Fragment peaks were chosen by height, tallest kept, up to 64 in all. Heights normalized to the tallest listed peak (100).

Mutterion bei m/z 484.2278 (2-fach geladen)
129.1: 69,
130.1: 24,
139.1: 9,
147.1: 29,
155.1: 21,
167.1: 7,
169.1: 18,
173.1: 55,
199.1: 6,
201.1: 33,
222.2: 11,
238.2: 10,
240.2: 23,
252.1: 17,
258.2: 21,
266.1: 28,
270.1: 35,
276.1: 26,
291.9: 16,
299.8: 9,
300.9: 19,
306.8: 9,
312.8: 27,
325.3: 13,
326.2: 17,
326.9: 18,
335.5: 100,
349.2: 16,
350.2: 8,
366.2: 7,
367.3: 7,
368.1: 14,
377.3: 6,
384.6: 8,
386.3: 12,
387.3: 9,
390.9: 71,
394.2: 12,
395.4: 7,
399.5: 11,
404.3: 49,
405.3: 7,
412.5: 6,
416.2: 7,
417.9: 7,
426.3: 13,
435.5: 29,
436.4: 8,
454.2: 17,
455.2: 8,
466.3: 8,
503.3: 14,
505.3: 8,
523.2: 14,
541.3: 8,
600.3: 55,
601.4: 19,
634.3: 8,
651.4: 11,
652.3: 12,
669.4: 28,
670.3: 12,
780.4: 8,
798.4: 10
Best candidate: AES[+79.9663]PVKEK
Chance of being right: 0.99
Alternatives: none close
Modifications: phosphorylation on S3 | Calculated mass: 966.4423 Da | Share of listed intensity explained: 51% | Bonds covered: 6 of 7 | Protein: Neurofilament medium polypeptide (Nefm, P08553) | Protein positions: 667-674 | Organism: Mus musculus | Neutral mass: 966.441 Da | Stretches of unproven order: A1-E2
Ion assignments: 129.1 -> y1-H2O; 147.1 -> y1; 173.1 -> a2; 201.1 -> b2; 270.1 -> b3-H3PO4; 276.1 -> y2; 300.9 -> y5++; 335.5 -> y6-H3PO4++; 367.3 -> b4-H3PO4; 368.1 -> b3; 386.3 -> y3-H2O; 404.3 -> y3; 405.3 -> y3 isotope; 435.5 -> prec-H3PO4++; 466.3 -> b5-H3PO4; 503.3 -> y4; 600.3 -> y5; 601.4 -> y5 isotope; 669.4 -> y6-H3PO4; 670.3 -> y6-H3PO4 isotope; 798.4 -> y7-H3PO4

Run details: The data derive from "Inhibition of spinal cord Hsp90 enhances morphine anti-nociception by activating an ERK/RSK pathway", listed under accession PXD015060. The sample was sourced from Mus musculus. Conditions of this sample: material: spinal cord lysate; extract: SDS-PAGE gel slice, in-gel trypsin digest. Data were collected on Orbitrap Fusion Lumos. Low-resolution MS/MS; allow 0.5 m/z on fragment masses.